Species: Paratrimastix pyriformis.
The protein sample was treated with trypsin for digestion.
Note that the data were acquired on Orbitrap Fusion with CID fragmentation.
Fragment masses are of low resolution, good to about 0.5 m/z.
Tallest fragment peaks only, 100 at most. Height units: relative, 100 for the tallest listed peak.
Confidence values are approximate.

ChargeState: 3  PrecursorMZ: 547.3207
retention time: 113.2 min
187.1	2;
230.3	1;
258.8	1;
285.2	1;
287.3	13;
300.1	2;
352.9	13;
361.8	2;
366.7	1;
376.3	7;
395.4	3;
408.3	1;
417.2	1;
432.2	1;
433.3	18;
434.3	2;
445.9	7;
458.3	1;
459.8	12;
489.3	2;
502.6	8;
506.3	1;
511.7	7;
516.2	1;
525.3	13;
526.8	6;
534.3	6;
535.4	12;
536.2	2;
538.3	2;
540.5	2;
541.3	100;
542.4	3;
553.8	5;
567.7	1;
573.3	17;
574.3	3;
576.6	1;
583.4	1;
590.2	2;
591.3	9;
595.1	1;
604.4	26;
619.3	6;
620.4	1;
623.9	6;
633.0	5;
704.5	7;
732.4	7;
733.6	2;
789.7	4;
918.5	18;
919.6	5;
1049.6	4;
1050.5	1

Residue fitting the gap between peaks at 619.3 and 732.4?
The match is leucine or isoleucine (L/I): gap 113.1, residue mass 113.1.

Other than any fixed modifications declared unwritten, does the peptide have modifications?
Yes, list a TMT 6/10/11-plex tag on the N-terminus and a TMT 6/10/11-plex tag on K11.

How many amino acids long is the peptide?
It contains 11 residues.

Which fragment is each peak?
376.3 [y(1)], 433.3 [y(2)], 534.3 [y(3)], 591.3 [y(4)], 361.8 [y(5)^2], 619.3 [b(3)], 732.4 [b(4)], 395.4 [b(5)^2], 918.5 [b(6)], 459.8 [b(6)^2], 1049.6 [b(7)], 525.3 [b(7)^2], 553.8 [b(8)^2], 604.4 [b(9)^2], 633.0 [b(10)^2], 573.3 [y(4)-H2O], 287.3 [y(4)-H2O^2], 352.9 [y(5)-H2O^2], 623.9 [b(10)-H2O^2], 541.3 [precursor-H2O^3], 434.3 [y(2) M+1], 620.4 [b(3) M+1], 733.6 [b(4) M+1], 919.6 [b(6) M+1], 1050.5 [b(7) M+1]

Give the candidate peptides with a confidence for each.
(tmt)-YIIIGEMGTGK(tmt) [99%]

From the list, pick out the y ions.
y1, y2, y3, y4 and y5.

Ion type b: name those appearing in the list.
b3, b4, b5, b6, b7, b8, b9 and b10.

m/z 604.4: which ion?
Peak at m/z 604.4, assigned b(9)^2: the first 9 residues (YIIIGEMGT), charge 2+.